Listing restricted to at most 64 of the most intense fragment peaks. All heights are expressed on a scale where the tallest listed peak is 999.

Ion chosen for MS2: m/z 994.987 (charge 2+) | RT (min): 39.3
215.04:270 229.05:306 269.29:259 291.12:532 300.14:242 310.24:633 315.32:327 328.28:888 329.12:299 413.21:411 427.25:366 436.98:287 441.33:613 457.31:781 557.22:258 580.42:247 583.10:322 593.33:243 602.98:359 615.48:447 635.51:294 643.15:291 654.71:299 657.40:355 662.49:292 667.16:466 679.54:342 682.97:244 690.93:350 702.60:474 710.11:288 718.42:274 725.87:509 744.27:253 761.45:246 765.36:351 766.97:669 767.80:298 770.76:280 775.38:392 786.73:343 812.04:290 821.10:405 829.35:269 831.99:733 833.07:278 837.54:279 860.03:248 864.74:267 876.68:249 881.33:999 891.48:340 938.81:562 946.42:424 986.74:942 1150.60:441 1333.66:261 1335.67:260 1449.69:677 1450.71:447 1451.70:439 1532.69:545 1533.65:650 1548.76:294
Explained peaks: 229.05: b(2), 300.14: a(3), 310.24: y(2), 328.28: b(3), 441.33: b(4), 457.31: y(3), 679.54: y(5), 881.33: y(16)^2+, 938.81: y(17)^2+, 1150.60: y(10), 1335.67: y(12), 1449.69: y(13), 1450.71: y(13) isotope, 1532.69: b(15), 1533.65: b(15) isotope, 1548.76: y(14)
Sequence: IDVLVNNAGVSNNAEFYK plus a sodium ion in place of a proton (+21.982 Da), site not determined (prob. 90%)
Protein match: Short-chain dehydrogenase/reductase SDR (Ccel_0911, B8I8P9)
Residues: 84-101
Observed mass: 1987.959 Da

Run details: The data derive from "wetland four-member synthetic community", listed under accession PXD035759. Recorded for this sample: organism: Ruminiclostridium cellulolyticum + Desulfovibrio vulgaris + Methanospirillum hungatei + Methanosaeta concilii; strain: H10 + Hildenborough + JF-1 + GP6; material: cells (quad-culture cell pellet); medium: modified VM medium with 10 g/L cellulose. The proteins had been digested by trypsin. Recorded with HCD fragmentation (instrument: LTQ Orbitrap Elite). Expect fragment mass errors of up to 0.5 m/z.